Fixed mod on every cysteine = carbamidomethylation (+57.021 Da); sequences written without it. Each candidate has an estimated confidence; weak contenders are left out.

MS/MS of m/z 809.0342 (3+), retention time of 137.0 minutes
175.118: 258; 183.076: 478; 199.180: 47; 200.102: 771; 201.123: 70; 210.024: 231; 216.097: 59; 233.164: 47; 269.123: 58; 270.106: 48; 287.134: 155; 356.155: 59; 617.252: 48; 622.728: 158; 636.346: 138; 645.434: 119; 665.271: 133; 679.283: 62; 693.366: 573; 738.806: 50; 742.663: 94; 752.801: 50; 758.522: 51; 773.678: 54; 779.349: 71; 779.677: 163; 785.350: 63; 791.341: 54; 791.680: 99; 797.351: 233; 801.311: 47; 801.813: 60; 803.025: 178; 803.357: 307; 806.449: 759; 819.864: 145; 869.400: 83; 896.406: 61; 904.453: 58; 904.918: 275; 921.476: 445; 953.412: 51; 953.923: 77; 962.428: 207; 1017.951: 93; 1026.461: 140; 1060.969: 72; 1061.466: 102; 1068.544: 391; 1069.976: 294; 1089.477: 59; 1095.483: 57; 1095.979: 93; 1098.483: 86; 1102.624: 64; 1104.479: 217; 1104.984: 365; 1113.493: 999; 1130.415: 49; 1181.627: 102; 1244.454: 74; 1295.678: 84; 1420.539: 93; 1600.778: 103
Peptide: unknown

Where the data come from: Species listed for the study: Homo sapiens and Mus musculus. Proteins were subjected to digestion with trypsin. Run on Q Exactive.